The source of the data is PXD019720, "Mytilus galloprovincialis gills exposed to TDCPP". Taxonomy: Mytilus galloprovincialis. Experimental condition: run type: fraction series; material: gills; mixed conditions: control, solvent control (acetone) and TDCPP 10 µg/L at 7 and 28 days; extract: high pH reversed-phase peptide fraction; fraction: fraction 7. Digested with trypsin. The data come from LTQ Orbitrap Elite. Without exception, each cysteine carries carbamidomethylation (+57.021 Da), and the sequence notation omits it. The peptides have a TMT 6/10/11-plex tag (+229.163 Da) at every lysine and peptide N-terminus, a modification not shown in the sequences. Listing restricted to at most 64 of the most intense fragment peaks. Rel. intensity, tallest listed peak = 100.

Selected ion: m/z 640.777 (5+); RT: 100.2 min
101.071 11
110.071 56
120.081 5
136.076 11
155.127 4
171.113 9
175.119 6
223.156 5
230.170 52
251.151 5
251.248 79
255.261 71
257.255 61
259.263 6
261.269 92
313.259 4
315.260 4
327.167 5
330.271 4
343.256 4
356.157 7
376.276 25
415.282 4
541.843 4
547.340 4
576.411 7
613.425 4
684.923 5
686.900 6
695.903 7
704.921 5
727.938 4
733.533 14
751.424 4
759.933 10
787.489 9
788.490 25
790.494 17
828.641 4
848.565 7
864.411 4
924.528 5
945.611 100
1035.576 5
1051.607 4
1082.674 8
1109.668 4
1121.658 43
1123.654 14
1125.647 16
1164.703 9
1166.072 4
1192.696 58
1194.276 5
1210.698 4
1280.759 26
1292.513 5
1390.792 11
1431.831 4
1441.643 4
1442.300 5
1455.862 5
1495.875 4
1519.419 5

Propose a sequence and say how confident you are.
{"IKEYEAPTQINSTALHPDKK": 0.99}

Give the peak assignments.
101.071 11 imm Q
110.071 56 imm H
120.081 5 unassigned
136.076 11 imm Y
155.127 4 unassigned
171.113 9 unassigned
175.119 6 unassigned
223.156 5 unassigned
230.170 52 intact tag
251.151 5 unassigned
251.248 79 unassigned
255.261 71 unassigned
257.255 61 unassigned
259.263 6 unassigned
261.269 92 unassigned
313.259 4 unassigned
315.260 4 a1
327.167 5 int PTQ
330.271 4 unassigned
343.256 4 b1
356.157 7 unassigned
376.276 25 y1
415.282 4 b3++
541.843 4 y5++
547.340 4 unassigned
576.411 7 unassigned
613.425 4 unassigned
684.923 5 unassigned
686.900 6 b8-H2O++
695.903 7 b8++
704.921 5 unassigned
727.938 4 y9++
733.533 14 y2
751.424 4 b9-NH3++
759.933 10 b9++
787.489 9 unassigned
788.490 25 unassigned
790.494 17 unassigned
828.641 4 unassigned
848.565 7 y3
864.411 4 unassigned
924.528 5 unassigned
945.611 100 y4
1035.576 5 unassigned
1051.607 4 unassigned
1082.674 8 y5
1109.668 4 unassigned
1121.658 43 b5
1123.654 14 unassigned
1125.647 16 unassigned
1164.703 9 a6
1166.072 4 unassigned
1192.696 58 b6
1194.276 5 unassigned
1210.698 4 unassigned
1280.759 26 unassigned
1292.513 5 unassigned
1390.792 11 b8
1431.831 4 unassigned
1441.643 4 unassigned
1442.300 5 unassigned
1455.862 5 unassigned
1495.875 4 unassigned
1519.419 5 unassigned

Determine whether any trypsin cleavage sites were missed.
The number of missed sites is 2: after K2 and K19.